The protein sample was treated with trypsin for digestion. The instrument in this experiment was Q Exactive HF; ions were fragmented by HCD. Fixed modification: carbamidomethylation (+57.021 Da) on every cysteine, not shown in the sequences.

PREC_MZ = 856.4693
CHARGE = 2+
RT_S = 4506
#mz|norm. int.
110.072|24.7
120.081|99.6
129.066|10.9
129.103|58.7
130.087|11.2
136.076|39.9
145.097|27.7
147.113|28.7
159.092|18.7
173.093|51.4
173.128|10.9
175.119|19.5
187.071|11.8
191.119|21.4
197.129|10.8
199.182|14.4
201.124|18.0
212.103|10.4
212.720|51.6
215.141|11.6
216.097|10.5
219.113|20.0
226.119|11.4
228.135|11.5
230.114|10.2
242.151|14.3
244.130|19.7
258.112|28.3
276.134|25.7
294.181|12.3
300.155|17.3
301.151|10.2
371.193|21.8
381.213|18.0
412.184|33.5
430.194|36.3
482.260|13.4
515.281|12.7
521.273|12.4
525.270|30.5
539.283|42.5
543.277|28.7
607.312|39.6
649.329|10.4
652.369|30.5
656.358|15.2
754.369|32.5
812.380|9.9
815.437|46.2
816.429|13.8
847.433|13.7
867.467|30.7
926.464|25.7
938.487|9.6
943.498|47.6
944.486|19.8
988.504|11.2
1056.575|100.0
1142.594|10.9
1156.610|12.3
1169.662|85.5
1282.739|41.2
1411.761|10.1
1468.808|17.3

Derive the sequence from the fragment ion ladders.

Precursor (2+) at m/z 856.4693: neutral mass 1710.924 Da.

y ladder, starting at 19.018 for water plus a proton, read from the C-terminus:
y1 147.113: +128.095 = K
y2 294.181: +147.068 = F
y3 381.213: +87.032 = S
y4 482.260: +101.047 = T
y5 539.283: +57.023 = G
y6 652.369: +113.086 = L/I
y7 815.437: +163.068 = Y
y8 943.498: +128.061 = Q
y9 1056.575: +113.077 = L/I
y10 1169.662: +113.087 = L/I
y11 1282.739: +113.077 = L/I
y ion 1468.808: +186.069 = tentatively W, or A + D, or E + G, order unknown
The gap from the last y ion to the whole peptide (MH+) is 243.12, which corresponds to tentatively D + K, or R + S, order unknown

b series (read from the N-terminus; start 1.007, a proton):
b2 173.093: +172.086 = tentatively A + T, order unknown
b3 244.130: +71.037 = A
b4 301.151: +57.021 = G
b5 430.194: +129.043 = E
b6 543.277: +113.083 = L/I
b7 656.358: +113.081 = L/I

Partial sequence: (172.086 Da)AGELLLQYLGTSFK. L = Leu or Ile.

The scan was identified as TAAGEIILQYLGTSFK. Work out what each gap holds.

172.086: TA, 172.085 by calculation
Total: 1710.919 Da calculated, 1710.924 Da from the precursor.

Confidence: confident
Identified fragments:
  120.081 immonium F
  129.066 AG internal
  129.103 y1-H2O
  130.087 y1-NH3
  136.076 immonium Y
  145.097 a2
  147.113 y1
  173.093 b2
  187.071 GE internal
  226.119 b3-H2O
  242.151 LQ internal
  244.130 b3
  294.181 y2
  300.155 GEI internal
  301.151 b4
  371.193 AGEI internal
  381.213 y3
  412.184 b5-H2O
  430.194 b5
  482.260 y4
  515.281 a6
  521.273 y5-H2O
  525.270 b6-H2O
  539.283 y5
  543.277 b6
  652.369 y6
  656.358 b7
  815.437 y7
  926.464 y8-NH3
  943.498 y8
  1056.575 y9
  1156.610 b11-NH3
  1169.662 y10
  1282.739 y11
  1468.808 y13